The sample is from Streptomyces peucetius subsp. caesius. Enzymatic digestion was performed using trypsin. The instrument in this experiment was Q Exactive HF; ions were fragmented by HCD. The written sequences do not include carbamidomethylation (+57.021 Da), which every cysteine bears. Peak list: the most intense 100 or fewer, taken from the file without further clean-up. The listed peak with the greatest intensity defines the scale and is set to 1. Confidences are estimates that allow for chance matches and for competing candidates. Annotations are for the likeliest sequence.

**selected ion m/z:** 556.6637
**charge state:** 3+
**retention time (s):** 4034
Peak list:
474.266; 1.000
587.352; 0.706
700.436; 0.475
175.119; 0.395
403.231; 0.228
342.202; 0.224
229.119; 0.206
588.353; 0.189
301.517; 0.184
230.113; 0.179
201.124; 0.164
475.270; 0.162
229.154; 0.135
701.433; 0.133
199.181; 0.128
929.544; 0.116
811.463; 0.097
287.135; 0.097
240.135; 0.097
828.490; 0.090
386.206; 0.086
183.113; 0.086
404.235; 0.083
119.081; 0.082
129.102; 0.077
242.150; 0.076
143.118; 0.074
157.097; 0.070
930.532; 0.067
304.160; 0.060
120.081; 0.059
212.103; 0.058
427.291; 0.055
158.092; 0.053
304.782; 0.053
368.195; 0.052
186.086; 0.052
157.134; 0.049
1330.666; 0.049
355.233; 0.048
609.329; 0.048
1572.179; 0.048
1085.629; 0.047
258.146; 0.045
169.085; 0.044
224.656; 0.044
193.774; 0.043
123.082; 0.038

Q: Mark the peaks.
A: 175.12 y1 +R | 304.16 y2 +E | 403.23 y3 +V | 474.27 y4 +A | 587.35 y5 +I | 700.44 y6 +L | 828.49 y7 +Q | 929.54 y8 +T | 1085.63 y10 +GV | 229.12 b2 +LD | 342.20 b3 +L | 158.09 y1-NH3 | 287.14 y2-NH3 | 386.21 y3-NH3 | 811.46 y7-NH3 | 201.12 a2 | 129.10 int GV-CO | 157.10 int GV | 186.09 int QG | 212.10 int TQ-H2O | 230.11 int TQ | 240.14 int GVT-H2O | 242.15 int LQ | 258.15 int GVT | 355.23 int LLQ | 404.24 y3 13C | 475.27 y4 13C | 588.35 y5 13C | 701.43 y6 13C

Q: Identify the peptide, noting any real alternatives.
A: LDLLQGVTQLIAVER (very strong, 99%)

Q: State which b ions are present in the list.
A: b2 and b3.

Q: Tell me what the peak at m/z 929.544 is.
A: Peak at m/z 929.544, assigned y8: the last 8 residues (TQLIAVER), charge 1+.

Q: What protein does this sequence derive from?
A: PucR family transcriptional regulator ligand-binding domain-containing protein (OGH68_29870, A0ABY6II75), residues 258 to 272.